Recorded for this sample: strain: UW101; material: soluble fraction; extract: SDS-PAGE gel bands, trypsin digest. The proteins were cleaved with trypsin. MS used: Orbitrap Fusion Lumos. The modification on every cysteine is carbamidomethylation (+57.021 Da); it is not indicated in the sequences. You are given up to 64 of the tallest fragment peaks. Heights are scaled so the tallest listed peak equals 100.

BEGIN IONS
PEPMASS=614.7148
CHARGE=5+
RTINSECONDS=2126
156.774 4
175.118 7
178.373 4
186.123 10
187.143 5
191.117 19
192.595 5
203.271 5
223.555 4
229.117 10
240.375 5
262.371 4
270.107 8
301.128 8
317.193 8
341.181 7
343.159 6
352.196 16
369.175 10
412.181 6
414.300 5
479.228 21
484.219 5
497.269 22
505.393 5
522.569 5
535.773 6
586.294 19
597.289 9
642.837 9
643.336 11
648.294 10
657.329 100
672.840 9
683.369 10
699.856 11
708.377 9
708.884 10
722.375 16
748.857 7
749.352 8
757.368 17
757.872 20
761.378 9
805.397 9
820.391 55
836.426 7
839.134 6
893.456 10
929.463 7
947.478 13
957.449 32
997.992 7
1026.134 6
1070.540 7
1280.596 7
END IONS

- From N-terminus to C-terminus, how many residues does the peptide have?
  The peptide has 28 residues.

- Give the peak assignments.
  {"175.118": "y(1)+", "186.123": "int. GK", "191.117": "a(2)+", "229.117": "int. LD", "270.107": "int. PN(deam)G", "301.128": "int. HY", "317.193": "y(3)+", "341.181": "int. KPN(deam)", "343.159": "int. LDN", "352.196": "int. TLH", "369.175": "int. PN(deam)GV", "412.181": "int. PNEA", "479.228": "y(8)++", "535.773": "y(9)++", "586.294": "y(10)++", "597.289": "int. PN(deam)GVLD", "642.837": "y(11)++", "643.336": "y(11)++ isotope", "648.294": "b(6)+", "657.329": "y(6)+", "672.840": "b(13)++", "699.856": "y(12)++", "722.375": "b(14)++", "748.857": "y(13)-NH3++", "749.352": "y(13)-NH3++ isotope", "757.368": "y(13)++", "757.872": "y(13)++ isotope", "761.378": "b(7)+", "805.397": "y(14)-NH3++", "820.391": "y(7)+", "836.426": "b(16)++", "893.456": "b(17)++", "929.463": "b(9)-H2O+", "947.478": "b(9)+", "957.449": "y(8)+", "997.992": "y(18)++", "1070.540": "y(9)+"}

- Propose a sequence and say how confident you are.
  1. AFGKDEISVKPN(deam)GVLDNLTLHYPNEAAR: very likely